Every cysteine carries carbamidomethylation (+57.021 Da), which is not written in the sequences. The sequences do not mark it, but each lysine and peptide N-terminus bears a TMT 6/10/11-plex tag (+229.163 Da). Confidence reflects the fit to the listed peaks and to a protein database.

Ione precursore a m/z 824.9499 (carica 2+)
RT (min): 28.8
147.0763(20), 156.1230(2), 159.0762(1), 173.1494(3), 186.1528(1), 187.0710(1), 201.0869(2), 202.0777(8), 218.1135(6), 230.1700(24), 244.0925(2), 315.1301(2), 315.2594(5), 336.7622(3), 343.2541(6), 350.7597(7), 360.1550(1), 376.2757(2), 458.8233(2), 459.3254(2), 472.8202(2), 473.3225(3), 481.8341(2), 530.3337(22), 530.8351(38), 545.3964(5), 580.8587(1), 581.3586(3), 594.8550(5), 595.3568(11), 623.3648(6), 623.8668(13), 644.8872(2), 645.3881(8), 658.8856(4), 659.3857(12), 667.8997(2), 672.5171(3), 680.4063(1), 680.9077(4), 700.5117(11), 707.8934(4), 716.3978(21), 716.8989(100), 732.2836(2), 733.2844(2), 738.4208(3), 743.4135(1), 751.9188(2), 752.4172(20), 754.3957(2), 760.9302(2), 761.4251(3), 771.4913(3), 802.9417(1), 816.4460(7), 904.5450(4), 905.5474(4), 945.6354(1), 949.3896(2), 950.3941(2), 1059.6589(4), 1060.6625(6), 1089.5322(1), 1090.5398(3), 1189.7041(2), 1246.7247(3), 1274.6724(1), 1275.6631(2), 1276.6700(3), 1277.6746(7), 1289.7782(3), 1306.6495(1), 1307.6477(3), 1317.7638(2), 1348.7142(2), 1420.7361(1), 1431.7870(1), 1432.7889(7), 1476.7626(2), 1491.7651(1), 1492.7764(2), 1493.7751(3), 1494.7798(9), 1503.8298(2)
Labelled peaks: {"147.0763": "y1", "218.1135": "y2", "949.3896": "y9", "1306.6495": "y10", "343.2541": "b1", "700.5117": "b2", "1059.6589": "b5", "530.3337": "b5(2+)", "594.8550": "b6(2+)", "623.3648": "b7(2+)", "658.8856": "b8(2+)", "1431.7870": "b9", "716.3978": "b9(2+)", "751.9188": "b10(2+)", "201.0869": "y2-17", "315.1301": "y3-18", "315.2594": "a1", "672.5171": "a2", "244.0925": "int(GAD)", "360.1550": "int(PFD)", "230.1700": "intact tag", "950.3941": "y9 iso1"}
Best match: IKPFDEGADAQ
Confidence: 0.99
Modified residues: only the fixed ones | Elemental formula: C68[13C]8H119N15[15N]2O23 | Matched intensity: 30% | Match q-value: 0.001 | Specificity: one end was not made by the enzyme

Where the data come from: The sample was taken from Chryseobacterium sp. P567. Sample details: strain: WX1; material: cells; time: 24 h; medium: doxycycline degradation medium. Proteins were proteolysed with trypsin. Instrument and fragmentation method: Orbitrap Exploris 480, HCD.